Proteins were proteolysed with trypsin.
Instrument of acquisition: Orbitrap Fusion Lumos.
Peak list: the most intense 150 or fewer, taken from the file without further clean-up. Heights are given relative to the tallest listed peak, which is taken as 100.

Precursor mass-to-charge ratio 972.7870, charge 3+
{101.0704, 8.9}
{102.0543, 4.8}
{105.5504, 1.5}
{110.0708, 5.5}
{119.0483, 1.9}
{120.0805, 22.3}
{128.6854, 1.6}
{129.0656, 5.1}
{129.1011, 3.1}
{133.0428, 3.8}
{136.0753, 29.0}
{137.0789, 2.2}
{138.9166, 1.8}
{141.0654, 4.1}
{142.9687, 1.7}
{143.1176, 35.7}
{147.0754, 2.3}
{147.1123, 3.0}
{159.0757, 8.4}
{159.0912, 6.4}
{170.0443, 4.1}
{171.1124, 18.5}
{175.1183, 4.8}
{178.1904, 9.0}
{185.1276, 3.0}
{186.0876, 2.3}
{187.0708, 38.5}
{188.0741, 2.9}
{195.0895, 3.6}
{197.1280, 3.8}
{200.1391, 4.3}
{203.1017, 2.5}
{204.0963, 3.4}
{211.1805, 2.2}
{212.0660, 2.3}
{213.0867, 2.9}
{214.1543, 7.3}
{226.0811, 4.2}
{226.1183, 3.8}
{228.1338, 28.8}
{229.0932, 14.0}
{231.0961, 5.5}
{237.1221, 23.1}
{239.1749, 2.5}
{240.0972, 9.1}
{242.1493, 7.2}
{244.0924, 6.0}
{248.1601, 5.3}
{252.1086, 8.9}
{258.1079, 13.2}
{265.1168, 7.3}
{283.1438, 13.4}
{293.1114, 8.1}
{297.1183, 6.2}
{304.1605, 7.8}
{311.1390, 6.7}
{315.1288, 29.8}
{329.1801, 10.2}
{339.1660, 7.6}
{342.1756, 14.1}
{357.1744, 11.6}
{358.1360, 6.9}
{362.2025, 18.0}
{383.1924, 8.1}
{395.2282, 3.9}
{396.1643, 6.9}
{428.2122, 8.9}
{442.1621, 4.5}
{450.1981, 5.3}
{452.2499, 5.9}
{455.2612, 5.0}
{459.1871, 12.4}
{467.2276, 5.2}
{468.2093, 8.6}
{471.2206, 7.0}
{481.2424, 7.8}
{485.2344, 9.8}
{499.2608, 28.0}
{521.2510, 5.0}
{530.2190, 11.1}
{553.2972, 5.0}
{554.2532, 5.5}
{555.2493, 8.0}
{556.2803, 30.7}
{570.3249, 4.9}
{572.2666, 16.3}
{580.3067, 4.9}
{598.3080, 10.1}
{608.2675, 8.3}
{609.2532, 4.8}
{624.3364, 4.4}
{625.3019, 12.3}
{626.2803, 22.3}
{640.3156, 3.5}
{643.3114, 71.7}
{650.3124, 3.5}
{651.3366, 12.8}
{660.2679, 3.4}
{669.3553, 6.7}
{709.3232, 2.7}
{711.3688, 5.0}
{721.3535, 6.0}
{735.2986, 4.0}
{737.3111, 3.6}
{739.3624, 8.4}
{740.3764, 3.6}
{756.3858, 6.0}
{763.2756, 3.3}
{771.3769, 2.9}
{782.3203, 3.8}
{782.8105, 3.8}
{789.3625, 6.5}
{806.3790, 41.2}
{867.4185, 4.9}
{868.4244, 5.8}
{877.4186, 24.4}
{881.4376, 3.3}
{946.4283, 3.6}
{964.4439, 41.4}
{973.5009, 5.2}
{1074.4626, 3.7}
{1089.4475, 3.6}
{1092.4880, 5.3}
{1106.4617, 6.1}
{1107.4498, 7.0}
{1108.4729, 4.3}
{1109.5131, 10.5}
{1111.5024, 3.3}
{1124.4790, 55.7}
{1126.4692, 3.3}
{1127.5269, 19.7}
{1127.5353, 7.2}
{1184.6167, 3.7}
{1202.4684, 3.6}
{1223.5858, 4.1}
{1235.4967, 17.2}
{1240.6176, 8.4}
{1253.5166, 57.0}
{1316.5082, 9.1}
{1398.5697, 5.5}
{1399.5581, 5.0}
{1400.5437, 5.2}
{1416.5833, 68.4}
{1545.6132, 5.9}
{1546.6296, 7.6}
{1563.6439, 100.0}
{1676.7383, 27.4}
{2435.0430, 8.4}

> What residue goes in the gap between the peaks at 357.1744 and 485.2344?
They sit 128.0600 apart, and that matches glutamine (Q) (residue mass 128.0586).

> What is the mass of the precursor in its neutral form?
Taking the proton mass 1.00728 off the m/z and then multiplying by 3 gives 2915.339 Da.

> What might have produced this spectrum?
GLGEQLATENNLIFYEC[Carbamidomethyl]SAYSGHNTK
Reliability: 0.99
Lower-ranked matches: none found

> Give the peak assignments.
101.07 is immonium Q, 102.05 is immonium E, 110.07 is immonium H, 120.08 is immonium F, 129.10 is y1-H2O, 133.04 is immonium C(cam), 136.08 is immonium Y, 137.08 is immonium Y 13C, 141.07 is int. SA-H2O, 143.12 is a2, 147.11 is y1, 159.08 is int. SA, 171.11 is b2, 185.13 is int. LA, 187.07 is int. GE, 188.07 is int. GE 13C, 200.14 is a3, 203.10 is int. TE-CO, 213.09 is int. TE-H2O, 214.15 is int. QL-CO, 226.08 is int. EN-H2O, 228.13 is b3, 229.09 is int. NN, 231.10 is int. TE, 240.10 is int. EQ-H2O, 242.15 is int. QL, 244.09 is int. EN, 248.16 is y2, 252.11 is int. HN, 258.11 is int. EQ, 265.12 is int. YE-CO, 283.14 is int. FY-CO, 293.11 is int. YE, 297.12 is int. GEQ-H2O, 311.14 is int. FY, 315.13 is int. GEQ, 329.18 is a4, 339.17 is b4-H2O, 342.18 is int. NNL, 357.17 is b4, 358.14 is int. ENN, 362.20 is y3, 396.16 is int. SGHN, 428.21 is int. LGEQ, 455.26 is int. NNLI, 467.23 is b5-H2O, 468.21 is b5-NH3, 471.22 is int. ENNL, 485.23 is b5, 499.26 is y4, 556.28 is y5, 580.31 is b6-H2O, 625.30 is y6-H2O, 626.28 is y6-NH3, 643.31 is y6, 651.34 is b7-H2O, 669.36 is b7, 782.32 is y13^2, 789.36 is y7-NH3, 806.38 is y7, 877.42 is y8, 881.44 is b9-H2O, 946.43 is y9-H2O, 964.44 is y9, 1106.46 is y10-H2O, 1107.45 is y10-NH3, 1109.51 is b11-H2O, 1124.48 is y10, 1127.54 is b11, 1223.59 is b12-NH3, 1235.50 is y11-H2O, 1240.62 is b12, 1253.52 is y11, 1398.57 is y12-H2O, 1416.58 is y12, 1546.63 is y13-NH3, 1563.64 is y13, 1676.74 is y14